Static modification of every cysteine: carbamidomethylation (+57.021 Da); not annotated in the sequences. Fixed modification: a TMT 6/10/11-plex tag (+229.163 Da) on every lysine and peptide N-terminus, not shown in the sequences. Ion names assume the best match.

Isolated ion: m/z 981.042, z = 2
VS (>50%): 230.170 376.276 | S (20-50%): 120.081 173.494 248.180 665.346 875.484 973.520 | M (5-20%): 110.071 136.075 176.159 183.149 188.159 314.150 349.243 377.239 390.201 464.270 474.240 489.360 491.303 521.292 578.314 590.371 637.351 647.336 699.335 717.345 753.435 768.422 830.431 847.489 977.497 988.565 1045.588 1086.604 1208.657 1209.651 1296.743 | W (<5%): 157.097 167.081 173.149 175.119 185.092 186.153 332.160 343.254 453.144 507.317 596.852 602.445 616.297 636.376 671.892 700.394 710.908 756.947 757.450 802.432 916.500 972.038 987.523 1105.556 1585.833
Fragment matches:
376.28 y1
491.30 y2
590.37 y3
753.44 y4
916.50 y5
973.52 y6
1086.60 y7
1296.74 y9
377.24 b1
464.27 b2
521.29 b3
578.31 b4
665.35 b5
875.48 b7
988.57 b8
1045.59 b9
1208.66 b10
647.34 b5-H2O
349.24 a1
637.35 a5
847.49 a7
972.04 prec-H2O²⁺
157.10 int. SP-CO
167.08 int. SP-H2O
185.09 int. SP
120.08 imm(F)
136.08 imm(Y)
230.17 intact tag
1209.65 b10 iso1
Candidates: {"FSGGSPILGYYVDK": "50%", "FSGGSPIIGYYVDK": "50%"}
The sequence fits with Ile and with Leu.
Measured neutral mass: 1960.069 Da

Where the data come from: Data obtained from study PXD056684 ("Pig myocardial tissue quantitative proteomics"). Sample source (organism): Sus scrofa domesticus. The sample: strain: Large White; material: myocardial tissue. Protein cleavage by trypsin. Setup: Orbitrap Fusion, HCD.